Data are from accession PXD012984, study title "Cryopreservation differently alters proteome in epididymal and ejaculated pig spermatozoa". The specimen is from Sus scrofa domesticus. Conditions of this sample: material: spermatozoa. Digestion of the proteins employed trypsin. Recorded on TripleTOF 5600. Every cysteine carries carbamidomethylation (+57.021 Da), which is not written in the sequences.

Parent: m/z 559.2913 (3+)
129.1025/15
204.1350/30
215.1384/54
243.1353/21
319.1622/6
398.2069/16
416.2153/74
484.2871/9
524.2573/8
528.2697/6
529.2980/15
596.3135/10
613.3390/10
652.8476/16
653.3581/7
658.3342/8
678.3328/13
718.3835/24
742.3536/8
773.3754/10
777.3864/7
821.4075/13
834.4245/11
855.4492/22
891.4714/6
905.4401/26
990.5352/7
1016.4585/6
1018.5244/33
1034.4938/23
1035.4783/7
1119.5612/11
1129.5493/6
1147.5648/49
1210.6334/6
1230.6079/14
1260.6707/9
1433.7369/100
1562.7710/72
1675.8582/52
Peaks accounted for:
1433.7369 → y(12)
416.2153 → y(4)
1562.7710 → y(13)
215.1384 → a(2)
1675.8582 → prec
1147.5648 → b(9)
1018.5244 → b(8)
204.1350 → y(2)
855.4492 → b(7)
243.1353 → b(2)
652.8476 → y(11)++
398.2069 → y(4)-H2O
529.2980 → y(5)
129.1025 → y(1)-H2O
821.4075 → y(7)
596.3135 → y(10)++
773.3754 → y(13)-NH3++
484.2871 → internal-LRVD
658.3342 → y(6)
990.5352 → a(8)
319.1622 → y(3)
1129.5493 → b(9)-H2O
What it could be:
* LEELRVDYELPDGK (confident)
Molecular formula: C74H118N18O26; Monoisotopic mass: 1674.8465 Da; Precursor error: +3.3 ppm; Matched intensity: 76%; Cleavages seen: 10 of 13; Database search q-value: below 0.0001; Measured neutral mass: 1674.852 Da